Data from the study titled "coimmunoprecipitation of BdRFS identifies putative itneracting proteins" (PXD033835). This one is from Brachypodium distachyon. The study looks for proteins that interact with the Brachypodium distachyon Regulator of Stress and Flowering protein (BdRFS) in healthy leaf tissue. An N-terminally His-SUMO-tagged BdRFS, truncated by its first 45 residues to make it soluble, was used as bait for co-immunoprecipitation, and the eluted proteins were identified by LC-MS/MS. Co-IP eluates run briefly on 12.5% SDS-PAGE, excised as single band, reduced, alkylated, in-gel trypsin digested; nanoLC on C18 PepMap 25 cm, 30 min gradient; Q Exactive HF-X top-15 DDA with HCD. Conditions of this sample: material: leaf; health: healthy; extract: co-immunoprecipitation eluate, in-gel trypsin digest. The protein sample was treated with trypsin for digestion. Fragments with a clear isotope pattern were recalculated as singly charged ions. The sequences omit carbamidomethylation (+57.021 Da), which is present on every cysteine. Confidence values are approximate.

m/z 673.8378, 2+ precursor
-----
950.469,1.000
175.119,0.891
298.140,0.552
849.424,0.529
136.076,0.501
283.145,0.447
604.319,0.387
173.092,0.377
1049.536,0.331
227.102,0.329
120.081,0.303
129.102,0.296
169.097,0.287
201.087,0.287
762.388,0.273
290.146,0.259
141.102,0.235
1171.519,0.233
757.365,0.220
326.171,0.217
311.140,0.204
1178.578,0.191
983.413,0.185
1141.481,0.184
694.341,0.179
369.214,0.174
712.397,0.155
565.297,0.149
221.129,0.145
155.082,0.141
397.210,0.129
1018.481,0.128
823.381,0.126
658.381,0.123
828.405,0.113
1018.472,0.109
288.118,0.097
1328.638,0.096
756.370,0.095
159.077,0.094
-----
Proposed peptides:
* APEVTSSAPAFGGR (confidence 99%)
Molecular formula: C58H91N17O20; Calculated mass: 1345.6626 Da; Explained intensity: 55%; Cleavages seen: 7 of 13; Organism: Brachypodium distachyon; Observed mass: 1345.661 Da
Identified fragments:
120.08 → immonium F
141.10 → a2
159.08 → SA internal
169.10 → b2
175.12 → y1
227.10 → PE internal
298.14 → b3
326.17 → PEV internal
369.21 → a4
397.21 → b4
604.32 → y6
762.39 → y8
849.42 → y9
950.47 → y10
1049.54 → y11
1178.58 → y12